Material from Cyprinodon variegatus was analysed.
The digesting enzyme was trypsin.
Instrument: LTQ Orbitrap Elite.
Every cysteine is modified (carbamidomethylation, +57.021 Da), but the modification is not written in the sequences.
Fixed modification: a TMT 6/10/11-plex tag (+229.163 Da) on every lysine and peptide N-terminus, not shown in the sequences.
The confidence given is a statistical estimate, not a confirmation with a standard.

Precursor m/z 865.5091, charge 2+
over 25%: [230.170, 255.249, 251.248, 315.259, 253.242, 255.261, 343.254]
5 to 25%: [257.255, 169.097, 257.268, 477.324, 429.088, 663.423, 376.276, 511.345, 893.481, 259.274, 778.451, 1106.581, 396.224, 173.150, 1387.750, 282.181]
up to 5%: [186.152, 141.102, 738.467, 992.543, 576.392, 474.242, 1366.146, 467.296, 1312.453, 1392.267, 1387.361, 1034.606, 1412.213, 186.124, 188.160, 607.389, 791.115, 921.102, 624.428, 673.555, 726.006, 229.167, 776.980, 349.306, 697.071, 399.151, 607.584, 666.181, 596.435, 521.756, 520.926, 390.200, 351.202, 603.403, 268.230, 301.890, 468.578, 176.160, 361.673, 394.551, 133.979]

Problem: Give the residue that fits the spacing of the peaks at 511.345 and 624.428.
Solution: Subtraction gives 113.083, which matches the residue mass of leucine or isoleucine (L/I) (113.084).

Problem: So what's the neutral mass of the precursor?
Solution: With 1.00728 as the proton mass, (m/z − 1.00728) × 2 = 1729.004 Da.

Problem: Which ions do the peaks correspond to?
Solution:
ion	m/z
cleaved tag	230.170
int(PAI)	282.181
a(1)	315.259
b(1)	343.254
y(1)	376.276
int(PAIN)	396.224
y(2)	477.324
b(3)	511.345
y(3)	576.392
a(4)	596.435
b(4)	624.428
y(4)	663.423
b(5)	738.467
y(5)	778.451
y(6)	893.481
y(7)	992.543
y(8)	1106.581
y(11)	1387.750

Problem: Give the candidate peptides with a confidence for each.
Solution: IPAINVN(+0.98)DSVTK - very high

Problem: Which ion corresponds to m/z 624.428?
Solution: m/z 624.428 = b(4); the first 4 residues (IPAI), charge 1+.